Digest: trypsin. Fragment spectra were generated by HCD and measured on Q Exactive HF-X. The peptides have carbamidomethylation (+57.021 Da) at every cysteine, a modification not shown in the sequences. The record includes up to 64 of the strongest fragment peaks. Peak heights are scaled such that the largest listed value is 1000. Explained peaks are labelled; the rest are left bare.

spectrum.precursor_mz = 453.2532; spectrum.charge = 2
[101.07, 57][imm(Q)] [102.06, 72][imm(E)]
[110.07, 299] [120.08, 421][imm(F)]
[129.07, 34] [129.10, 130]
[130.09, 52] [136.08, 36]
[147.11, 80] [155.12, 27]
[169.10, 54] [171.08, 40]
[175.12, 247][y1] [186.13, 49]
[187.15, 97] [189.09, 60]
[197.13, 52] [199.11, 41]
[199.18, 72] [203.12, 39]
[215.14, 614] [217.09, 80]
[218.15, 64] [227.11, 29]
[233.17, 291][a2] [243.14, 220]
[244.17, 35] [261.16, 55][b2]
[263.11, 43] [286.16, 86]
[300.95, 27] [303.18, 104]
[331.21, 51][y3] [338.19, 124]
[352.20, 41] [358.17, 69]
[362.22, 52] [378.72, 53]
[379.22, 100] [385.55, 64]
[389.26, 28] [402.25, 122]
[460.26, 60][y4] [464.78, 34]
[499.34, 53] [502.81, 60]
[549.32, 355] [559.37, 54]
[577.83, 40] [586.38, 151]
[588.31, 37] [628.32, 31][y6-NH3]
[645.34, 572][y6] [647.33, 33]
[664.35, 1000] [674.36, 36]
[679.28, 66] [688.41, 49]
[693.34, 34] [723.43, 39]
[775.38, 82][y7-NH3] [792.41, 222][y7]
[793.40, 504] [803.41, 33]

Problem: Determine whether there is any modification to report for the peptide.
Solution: None to report.

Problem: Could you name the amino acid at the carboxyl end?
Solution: Arginine (R).

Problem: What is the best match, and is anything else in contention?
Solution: LFGQEGVR (99%)